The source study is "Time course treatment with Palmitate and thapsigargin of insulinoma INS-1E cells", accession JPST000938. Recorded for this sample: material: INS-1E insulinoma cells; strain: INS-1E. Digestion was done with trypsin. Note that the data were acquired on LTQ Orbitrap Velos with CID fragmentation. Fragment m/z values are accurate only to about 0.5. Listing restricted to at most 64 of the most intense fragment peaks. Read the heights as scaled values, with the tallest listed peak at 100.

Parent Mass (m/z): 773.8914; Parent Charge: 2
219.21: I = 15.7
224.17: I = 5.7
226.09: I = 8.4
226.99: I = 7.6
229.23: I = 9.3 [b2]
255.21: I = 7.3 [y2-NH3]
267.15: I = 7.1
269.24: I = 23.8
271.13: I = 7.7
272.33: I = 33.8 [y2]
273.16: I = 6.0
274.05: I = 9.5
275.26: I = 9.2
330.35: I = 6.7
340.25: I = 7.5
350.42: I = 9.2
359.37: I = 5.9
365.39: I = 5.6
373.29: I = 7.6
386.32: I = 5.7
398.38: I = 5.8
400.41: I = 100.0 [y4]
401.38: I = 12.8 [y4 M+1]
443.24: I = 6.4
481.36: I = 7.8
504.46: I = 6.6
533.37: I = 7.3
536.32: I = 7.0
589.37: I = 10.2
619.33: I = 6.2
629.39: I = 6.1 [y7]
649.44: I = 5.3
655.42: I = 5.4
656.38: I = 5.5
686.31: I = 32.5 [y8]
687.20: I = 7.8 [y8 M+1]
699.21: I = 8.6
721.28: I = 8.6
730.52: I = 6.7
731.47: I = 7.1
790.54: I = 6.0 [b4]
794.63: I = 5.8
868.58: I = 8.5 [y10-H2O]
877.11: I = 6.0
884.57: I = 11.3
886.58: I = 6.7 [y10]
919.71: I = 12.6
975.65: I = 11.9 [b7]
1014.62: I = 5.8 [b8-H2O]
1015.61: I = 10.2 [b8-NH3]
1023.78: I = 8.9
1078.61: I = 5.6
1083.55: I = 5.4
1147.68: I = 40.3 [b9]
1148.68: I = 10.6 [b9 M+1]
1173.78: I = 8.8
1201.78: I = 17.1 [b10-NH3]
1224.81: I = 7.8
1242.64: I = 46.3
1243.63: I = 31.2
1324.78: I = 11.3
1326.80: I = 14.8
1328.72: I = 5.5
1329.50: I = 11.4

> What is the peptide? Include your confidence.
{"[+42.0106]-ADK[+304.2054]EAGGGDAGPR": 0.99}

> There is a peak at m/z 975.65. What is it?
For m/z 975.65, the assignment is b7: the first 7 residues (ADKEAGG), charge 1+.